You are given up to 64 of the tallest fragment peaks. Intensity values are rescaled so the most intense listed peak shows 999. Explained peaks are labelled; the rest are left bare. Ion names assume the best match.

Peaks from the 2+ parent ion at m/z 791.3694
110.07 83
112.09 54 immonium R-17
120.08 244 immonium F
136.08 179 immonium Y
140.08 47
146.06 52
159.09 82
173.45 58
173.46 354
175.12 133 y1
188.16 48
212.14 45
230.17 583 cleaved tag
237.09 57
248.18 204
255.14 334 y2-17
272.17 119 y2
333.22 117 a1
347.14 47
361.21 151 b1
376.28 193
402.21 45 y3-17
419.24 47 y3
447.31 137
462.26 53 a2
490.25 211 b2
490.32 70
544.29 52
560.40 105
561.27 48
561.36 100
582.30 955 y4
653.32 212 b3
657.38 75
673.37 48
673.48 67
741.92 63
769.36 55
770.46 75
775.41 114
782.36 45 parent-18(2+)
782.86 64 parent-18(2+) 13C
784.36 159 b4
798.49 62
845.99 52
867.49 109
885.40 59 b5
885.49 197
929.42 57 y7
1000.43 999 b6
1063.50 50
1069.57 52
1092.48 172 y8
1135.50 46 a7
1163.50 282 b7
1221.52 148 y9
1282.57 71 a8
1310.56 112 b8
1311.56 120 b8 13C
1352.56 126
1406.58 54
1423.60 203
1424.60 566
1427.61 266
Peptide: (+229.16)-MEYMTDYFPR (near certain)
Modified residues: a TMT 6/10/11-plex tag on the N-terminus
Formula: C69[13C]4H105N14[15N]O20S2
Monoisotopic mass: 1580.7206 Da
Share of listed intensity explained: 59%
Backbone bonds with an ion: 9 of 9
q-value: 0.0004
From protein: Ectonucleotide pyrophosphatase/phosphodiesterase family member 3 (ENPP3, O14638)
Taxon: Homo sapiens
Measured neutral mass: 1580.724 Da
Stretches of unproven order: none

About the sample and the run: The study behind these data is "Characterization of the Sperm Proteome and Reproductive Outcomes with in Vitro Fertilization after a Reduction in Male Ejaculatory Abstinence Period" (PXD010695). Taxonomy: Homo sapiens. The proteins had been digested by trypsin. Fragmentation was carried out by HCD, with Orbitrap Fusion as the instrument.